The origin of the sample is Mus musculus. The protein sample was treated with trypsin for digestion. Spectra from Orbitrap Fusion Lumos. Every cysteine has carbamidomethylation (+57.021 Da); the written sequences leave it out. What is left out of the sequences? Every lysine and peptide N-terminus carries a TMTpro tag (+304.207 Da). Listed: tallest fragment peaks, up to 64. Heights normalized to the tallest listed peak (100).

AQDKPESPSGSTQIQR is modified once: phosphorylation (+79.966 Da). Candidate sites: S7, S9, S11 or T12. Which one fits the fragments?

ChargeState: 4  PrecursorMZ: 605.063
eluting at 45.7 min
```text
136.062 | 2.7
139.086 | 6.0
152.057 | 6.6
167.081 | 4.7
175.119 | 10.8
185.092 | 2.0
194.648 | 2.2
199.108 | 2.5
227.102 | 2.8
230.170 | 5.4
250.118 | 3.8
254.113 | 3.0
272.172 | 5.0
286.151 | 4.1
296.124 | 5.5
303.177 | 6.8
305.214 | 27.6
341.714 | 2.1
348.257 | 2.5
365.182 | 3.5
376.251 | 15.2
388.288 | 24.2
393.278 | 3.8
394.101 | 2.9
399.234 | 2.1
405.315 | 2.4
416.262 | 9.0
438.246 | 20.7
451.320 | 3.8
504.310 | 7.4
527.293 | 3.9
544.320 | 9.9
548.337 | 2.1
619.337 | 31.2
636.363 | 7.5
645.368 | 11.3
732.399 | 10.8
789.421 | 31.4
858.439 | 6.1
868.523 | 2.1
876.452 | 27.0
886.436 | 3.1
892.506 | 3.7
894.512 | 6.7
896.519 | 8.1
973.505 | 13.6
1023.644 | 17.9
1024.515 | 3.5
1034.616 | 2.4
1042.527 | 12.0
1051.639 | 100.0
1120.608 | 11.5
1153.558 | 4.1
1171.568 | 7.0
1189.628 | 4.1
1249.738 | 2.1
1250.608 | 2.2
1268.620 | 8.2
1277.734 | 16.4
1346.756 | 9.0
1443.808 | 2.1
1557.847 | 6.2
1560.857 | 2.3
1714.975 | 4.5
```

The modification lies on S7, hence AQDKPES[Phospho]PSGSTQIQR. The fragment evidence, y8 at 876.452 and y9 at 973.505, agrees with S7 but not with S9. On the basis of y7 at 789.421, y8 at 876.452 and y9 at 973.505, the site that fits is S7, not S11. Localization to S7 is in line with y7 at 789.421, y8 at 876.452 and y9 at 973.505; localization to T12 is not.

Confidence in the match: 0.99
Explained peaks:
167.081 int. PS-H2O
175.119 y1
185.092 int. PS
199.108 int. PE-CO
227.102 int. PE
286.151 y2-NH3
303.177 y2
305.214 tag ion
348.257 a1
376.251 b1
394.101 int. PES[Phospho]
399.234 y3-NH3
416.262 y3
504.310 b2
527.293 y4-NH3
544.320 y4
548.337 int. DK
619.337 b3
645.368 y5
732.399 y6
789.421 y7
858.439 y8-H2O
876.452 y8
973.505 y9
1023.644 a4
1034.616 b4-NH3
1042.527 y10-H3PO4
1051.639 b4
1171.568 y11-H3PO4
1249.738 a6
1268.620 y12-H3PO4
1277.734 b6
1346.756 b7-H3PO4
1443.808 b8-H3PO4